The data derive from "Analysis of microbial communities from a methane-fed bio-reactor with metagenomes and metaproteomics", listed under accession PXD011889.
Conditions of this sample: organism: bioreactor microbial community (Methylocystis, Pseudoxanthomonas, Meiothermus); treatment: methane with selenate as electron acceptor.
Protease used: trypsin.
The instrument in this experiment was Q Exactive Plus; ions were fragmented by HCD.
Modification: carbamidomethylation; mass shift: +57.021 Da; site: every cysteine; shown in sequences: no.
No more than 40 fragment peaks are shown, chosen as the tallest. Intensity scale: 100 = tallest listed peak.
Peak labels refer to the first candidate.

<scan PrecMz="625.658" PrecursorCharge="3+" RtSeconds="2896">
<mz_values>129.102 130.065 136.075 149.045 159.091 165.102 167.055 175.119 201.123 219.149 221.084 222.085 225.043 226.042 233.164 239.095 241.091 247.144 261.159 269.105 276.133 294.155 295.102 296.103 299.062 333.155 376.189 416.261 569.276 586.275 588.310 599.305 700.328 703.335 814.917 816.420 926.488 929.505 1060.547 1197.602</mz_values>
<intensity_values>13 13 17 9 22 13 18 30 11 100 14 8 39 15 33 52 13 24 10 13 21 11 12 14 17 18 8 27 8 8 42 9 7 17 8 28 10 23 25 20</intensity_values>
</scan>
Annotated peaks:
175.119,y1 +R
416.261,y3 +LQ
588.310,y5 +GD
703.335,y6 +D
816.420,y7 +L
929.505,y8 +I
1060.547,y9 +M
1197.602,y10 +H
599.305,y10++
814.917,y14++
247.144,b2 +FV
219.149,a2
269.105,internal HM
276.133,internal FQ
294.155,internal GVH
333.155,internal FQG
Candidate: FVFQGVHMILDGDLQR
Reliability: near certain, 99%
Mods: none | Calculated monoisotopic mass: 1873.9509 Da | Bond coverage: 9 of 15 | Observed mass: 1873.952 Da | Order not shown by the fragments: F1-V2, F3-V6, G12-D13, L14-Q15